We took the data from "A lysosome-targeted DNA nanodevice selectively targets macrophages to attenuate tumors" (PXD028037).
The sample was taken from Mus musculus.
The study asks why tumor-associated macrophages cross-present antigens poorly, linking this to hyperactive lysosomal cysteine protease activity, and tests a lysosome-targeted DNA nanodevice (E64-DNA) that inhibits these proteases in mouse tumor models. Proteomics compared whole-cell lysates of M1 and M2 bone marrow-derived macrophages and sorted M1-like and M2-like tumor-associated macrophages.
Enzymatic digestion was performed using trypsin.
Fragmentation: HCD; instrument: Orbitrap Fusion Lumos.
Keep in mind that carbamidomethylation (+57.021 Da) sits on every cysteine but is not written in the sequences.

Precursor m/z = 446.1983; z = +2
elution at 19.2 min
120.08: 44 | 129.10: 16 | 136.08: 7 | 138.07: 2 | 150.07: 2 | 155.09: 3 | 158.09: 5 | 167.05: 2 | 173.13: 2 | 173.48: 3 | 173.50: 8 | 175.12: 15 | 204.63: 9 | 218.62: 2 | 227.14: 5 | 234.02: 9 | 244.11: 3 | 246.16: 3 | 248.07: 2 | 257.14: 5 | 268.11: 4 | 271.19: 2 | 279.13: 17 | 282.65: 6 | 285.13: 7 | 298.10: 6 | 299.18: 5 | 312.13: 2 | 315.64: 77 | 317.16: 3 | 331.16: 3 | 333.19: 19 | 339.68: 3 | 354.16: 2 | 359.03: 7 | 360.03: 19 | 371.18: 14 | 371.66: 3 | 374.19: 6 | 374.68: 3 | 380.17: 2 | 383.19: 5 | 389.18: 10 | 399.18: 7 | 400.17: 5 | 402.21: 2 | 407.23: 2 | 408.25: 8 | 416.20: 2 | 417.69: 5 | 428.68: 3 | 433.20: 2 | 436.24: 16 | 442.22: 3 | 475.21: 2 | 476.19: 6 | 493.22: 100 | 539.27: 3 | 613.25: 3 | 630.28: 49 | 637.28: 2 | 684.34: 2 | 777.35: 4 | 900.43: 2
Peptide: GGFHCSAR (very strong)
Calculated mass: 890.3817 Da; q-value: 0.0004; Species: Mus musculus; Peptide ends: one end was not made by the enzyme; Residues the ladder does not order: none
Peaks accounted for: 175.12 y1; 246.16 y2; 333.19 y3; 493.22 y4; 630.28 y5; 315.64 y5²⁺; 777.35 y6; 389.18 y6²⁺; 417.69 y7²⁺; 399.18 b4; 158.09 y1-NH3; 475.21 y4-H2O; 476.19 y4-NH3; 613.25 y5-NH3; 380.17 y6-H2O²⁺; 244.11 b3-H2O; 371.18 a4; 248.07 internal-CS; 257.14 internal-FH-CO; 285.13 internal-FH; 298.10 internal-HC; 120.08 imm F